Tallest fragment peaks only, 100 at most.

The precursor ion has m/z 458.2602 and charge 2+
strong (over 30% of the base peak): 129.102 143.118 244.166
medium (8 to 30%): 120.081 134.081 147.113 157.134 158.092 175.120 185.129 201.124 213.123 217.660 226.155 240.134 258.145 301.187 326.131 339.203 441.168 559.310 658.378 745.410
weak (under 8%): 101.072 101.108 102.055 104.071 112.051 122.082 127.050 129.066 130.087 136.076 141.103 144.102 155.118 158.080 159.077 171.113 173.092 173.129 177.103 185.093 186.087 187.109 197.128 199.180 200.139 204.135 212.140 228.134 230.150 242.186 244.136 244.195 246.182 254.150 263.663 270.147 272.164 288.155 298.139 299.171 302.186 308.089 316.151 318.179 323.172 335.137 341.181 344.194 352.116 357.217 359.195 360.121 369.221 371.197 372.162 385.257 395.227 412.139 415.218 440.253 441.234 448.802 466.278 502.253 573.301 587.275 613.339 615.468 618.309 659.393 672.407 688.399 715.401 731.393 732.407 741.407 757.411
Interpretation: (cam)-LSVTVDPK (prob. 0.90)
Modified residues: carbamidomethylation on the N-terminus; Error: -1.6 ppm; Bond coverage: 6 of 7; Order not shown by the fragments: T4-V5
Fragment annotation: 143.118 a1 | 244.166 y2 | 129.102 y1-H2O | 240.134 b2-H2O | 147.113 y1 | 226.155 y2-H2O | 745.410 y7 | 658.378 y6 | 201.124 int VT | 339.203 b3-H2O | 559.310 y5 | 258.145 b2 | 130.087 y1-NH3 | 316.151 int TVD | 440.253 b4-H2O | 230.150 a2 | 187.109 int SV | 173.129 int VT-CO | 359.195 y3 | 288.155 int SVT | 341.181 y3-H2O | 270.147 int SVT-H2O | 415.218 int VTVD | 171.113 b1 | 441.234 y4-NH3 | 101.108 imm(K) | 357.217 b3 | 298.139 int TVD-H2O

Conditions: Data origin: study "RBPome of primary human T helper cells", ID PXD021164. Species: Homo sapiens. Sample details: material: CD4+ T helper cells (TH0 culture); treatment: UV crosslinking; extract: oligo-dT RNA interactome capture eluate, RNase treated. The enzyme used for digestion was trypsin. Recorded with HCD fragmentation (instrument: Q Exactive HF).